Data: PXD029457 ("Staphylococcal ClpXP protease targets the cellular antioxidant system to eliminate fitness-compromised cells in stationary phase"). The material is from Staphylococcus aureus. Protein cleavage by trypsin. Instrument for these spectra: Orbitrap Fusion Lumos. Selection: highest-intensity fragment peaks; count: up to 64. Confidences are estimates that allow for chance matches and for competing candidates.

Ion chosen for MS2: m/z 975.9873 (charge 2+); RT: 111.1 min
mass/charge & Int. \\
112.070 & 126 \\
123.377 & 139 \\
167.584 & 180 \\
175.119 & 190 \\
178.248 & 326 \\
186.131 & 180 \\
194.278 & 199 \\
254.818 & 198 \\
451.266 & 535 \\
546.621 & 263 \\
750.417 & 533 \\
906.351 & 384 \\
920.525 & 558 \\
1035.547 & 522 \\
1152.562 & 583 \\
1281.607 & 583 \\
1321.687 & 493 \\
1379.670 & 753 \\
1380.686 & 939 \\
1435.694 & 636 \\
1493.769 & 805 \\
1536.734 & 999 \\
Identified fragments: y1 at 175.119 | y3 at 451.266 | y6 at 750.417 | y7 at 920.525 | y8 at 1035.547 | y12 at 1435.694 | y13 at 1536.734
Sequence: ALTETDGDIDK[Acetyl]AIDYLR
How sure: 40%
Neutral mass: 1949.960 Da